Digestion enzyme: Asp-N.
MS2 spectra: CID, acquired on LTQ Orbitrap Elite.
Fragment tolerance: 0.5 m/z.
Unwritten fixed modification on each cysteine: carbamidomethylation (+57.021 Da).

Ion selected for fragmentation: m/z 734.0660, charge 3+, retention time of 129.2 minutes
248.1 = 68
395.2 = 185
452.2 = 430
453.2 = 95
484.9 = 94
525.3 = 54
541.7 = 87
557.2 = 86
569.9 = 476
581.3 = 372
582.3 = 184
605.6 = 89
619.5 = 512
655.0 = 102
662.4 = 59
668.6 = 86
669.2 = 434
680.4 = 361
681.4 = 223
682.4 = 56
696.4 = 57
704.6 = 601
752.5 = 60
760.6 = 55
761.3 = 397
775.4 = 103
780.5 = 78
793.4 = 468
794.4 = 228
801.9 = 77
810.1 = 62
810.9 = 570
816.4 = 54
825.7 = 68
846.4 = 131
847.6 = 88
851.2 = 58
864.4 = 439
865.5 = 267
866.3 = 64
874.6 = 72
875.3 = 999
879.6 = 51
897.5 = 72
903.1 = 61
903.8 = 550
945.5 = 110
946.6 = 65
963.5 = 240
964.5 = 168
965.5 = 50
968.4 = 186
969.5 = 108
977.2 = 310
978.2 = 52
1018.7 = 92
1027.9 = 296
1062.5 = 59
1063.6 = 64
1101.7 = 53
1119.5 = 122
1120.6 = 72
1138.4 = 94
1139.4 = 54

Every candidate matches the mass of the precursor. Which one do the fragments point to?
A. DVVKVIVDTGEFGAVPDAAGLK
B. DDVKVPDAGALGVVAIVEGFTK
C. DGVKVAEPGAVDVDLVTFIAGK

B (DDVKVPDAGALGVVAIVEGFTK). Ion matches (b and y): 6 for A, 27 for B and 9 for C.

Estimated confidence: secure
Fragment assignments:
| m/z | ion |
|---|---|
| 248.1 | y2 |
| 395.2 | y3 |
| 452.2 | y4 |
| 581.3 | y5 |
| 680.4 | y6 |
| 793.4 | y7 |
| 864.4 | y8 |
| 963.5 | y9 |
| 1062.5 | y10 |
| 1119.5 | y11 |
| 557.2 | b5 |
| 968.4 | b10 |
| 484.9 | b10^2 |
| 541.7 | b11^2 |
| 1138.4 | b12 |
| 569.9 | b12^2 |
| 619.5 | b13^2 |
| 669.2 | b14^2 |
| 704.6 | b15^2 |
| 761.3 | b16^2 |
| 810.9 | b17^2 |
| 875.3 | b18^2 |
| 903.8 | b19^2 |
| 977.2 | b20^2 |
| 1027.9 | b21^2 |
| 662.4 | y6-H2O |
| 775.4 | y7-H2O |
| 846.4 | y8-H2O |
| 945.5 | y9-H2O |
| 1101.7 | y11-H2O |
| 1018.7 | b21-H2O^2 |
| 453.2 | y4 isotope |
| 582.3 | y5 isotope |
| 794.4 | y7 isotope |
| 847.6 | y8-H2O isotope |
| 865.5 | y8 isotope |
| 964.5 | y9 isotope |
| 969.5 | b10 isotope |
| 1139.4 | b12 isotope |